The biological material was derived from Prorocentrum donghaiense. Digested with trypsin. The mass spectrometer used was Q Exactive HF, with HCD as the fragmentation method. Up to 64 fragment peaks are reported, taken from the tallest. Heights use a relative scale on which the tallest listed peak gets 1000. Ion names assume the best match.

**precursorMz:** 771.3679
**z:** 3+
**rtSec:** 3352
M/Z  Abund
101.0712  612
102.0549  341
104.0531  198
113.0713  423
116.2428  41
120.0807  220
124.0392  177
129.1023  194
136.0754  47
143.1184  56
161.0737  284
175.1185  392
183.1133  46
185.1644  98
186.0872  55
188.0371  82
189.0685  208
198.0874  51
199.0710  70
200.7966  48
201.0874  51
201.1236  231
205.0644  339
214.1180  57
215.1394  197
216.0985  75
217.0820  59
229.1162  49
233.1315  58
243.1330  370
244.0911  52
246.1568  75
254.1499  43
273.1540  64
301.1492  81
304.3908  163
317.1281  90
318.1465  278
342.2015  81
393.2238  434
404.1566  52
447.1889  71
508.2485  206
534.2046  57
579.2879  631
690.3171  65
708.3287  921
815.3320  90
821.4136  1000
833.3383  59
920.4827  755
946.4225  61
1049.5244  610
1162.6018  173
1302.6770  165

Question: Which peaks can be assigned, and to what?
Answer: 101.07 [imm(Q)], 102.05 [imm(E)], 104.05 [imm(M)], 120.08 [imm(F)], 161.07 [a2], 175.12 [y1], 189.07 [b2], 198.09 [internal QS-18], 199.07 [internal SE-18], 201.09 [internal EA], 201.12 [internal EV-28], 205.06 [internal GM[Oxidation]], 214.12 [internal GGV], 215.14 [internal IE-28], 216.10 [internal QS], 217.08 [internal SE], 229.12 [internal EV], 243.13 [internal IE], 246.16 [y2], 301.15 [internal SGGV], 317.13 [b3], 318.15 [internal IGM[Oxidation]], 342.20 [internal IEV], 393.22 [y3], 404.16 [b4], 447.19 [internal GM[Oxidation]IE], 508.25 [y4], 579.29 [y5], 690.32 [y6-18], 708.33 [y6], 815.33 [b9-18], 821.41 [y7], 833.34 [b9], 920.48 [y8], 946.42 [b10], 1049.52 [y9], 1162.60 [y10]

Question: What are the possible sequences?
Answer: GMQSESGGVIGM[Oxidation]IEVIEADFAR
Estimated probability: 99%

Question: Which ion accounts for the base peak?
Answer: Ion: y7. m/z: 821.4136. Corresponds to the last 7 residues (IEADFAR), charge 1+.

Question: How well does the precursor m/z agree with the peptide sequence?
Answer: By calculation the m/z is 771.3681, which means an error of -0.2 ppm.

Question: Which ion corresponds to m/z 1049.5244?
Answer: The ion y9 accounts for m/z 1049.5244: the last 9 residues (EVIEADFAR), charge 1+.